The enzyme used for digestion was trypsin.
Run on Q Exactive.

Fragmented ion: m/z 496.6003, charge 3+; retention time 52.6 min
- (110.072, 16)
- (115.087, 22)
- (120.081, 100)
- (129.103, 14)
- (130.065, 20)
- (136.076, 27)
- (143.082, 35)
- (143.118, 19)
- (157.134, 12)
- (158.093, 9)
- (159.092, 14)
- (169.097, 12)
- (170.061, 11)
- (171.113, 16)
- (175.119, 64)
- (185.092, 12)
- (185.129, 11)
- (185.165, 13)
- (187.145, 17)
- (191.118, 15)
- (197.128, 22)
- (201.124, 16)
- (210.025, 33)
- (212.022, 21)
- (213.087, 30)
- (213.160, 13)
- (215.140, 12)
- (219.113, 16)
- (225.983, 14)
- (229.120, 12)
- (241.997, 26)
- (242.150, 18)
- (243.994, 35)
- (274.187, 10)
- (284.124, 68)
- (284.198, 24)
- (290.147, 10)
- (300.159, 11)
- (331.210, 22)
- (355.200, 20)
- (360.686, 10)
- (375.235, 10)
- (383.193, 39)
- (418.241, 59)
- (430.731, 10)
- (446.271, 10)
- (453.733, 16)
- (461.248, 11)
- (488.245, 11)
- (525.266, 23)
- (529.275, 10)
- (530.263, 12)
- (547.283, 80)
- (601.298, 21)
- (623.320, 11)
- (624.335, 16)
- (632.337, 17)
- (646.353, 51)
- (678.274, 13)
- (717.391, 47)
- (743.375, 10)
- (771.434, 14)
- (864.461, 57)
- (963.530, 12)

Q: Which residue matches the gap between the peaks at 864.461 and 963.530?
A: Peak-to-peak difference 99.069; matches valine (V), residue mass 99.068.

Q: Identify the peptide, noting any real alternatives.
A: AAVPDAVFAVESGVR - confident

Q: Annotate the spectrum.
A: 115.09 a2, 120.08 imm. F, 143.08 b2, 143.12 int(AV-CO), 158.09 y1-NH3, 171.11 int(AV), 175.12 y1, 185.09 int(PD-CO), 191.12 int(FA-CO), 197.13 int(VP), 201.12 int(VE-CO), 213.09 int(PD), 219.11 int(FA), 229.12 int(VE), 242.15 b3, 274.19 y2, 284.12 int(PDA), 331.21 y3, 383.19 int(AVPD), 418.24 y4, 525.27 b6, 529.28 y5-H2O, 530.26 y5-NH3, 547.28 y5, 601.30 int(PDAVFA), 624.34 b7, 646.35 y6, 717.39 y7, 864.46 y8, 963.53 y9